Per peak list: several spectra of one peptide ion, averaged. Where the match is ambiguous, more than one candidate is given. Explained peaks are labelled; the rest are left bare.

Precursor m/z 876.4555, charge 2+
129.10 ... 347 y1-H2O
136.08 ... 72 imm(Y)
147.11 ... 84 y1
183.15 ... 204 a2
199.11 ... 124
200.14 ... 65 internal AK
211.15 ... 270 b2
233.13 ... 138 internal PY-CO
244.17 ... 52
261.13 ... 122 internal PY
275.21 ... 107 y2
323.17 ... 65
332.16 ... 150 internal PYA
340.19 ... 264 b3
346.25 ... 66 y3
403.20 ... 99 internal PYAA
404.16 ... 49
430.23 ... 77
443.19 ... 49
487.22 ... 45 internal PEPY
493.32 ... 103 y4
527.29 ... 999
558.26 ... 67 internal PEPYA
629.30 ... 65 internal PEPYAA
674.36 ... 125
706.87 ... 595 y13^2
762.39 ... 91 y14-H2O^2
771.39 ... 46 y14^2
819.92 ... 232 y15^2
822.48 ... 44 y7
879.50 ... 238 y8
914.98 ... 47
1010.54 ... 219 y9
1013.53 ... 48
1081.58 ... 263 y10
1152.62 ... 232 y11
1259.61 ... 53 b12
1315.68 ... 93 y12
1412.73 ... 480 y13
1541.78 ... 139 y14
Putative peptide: IPEPYAAMGSLEFAKK (prob. 99%)
Modifications: none
Elemental formula: C81H126N18O23S
Theoretical neutral mass: 1750.8964 Da
Share of listed intensity explained: 75%
Source protein: Glutamate-pyruvate aminotransferase AlaC (alaC, P77434)
Residues whose order the peaks leave open: S10-E12

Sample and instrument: The sample derives from Escherichia coli. The method of fragmentation was HCD.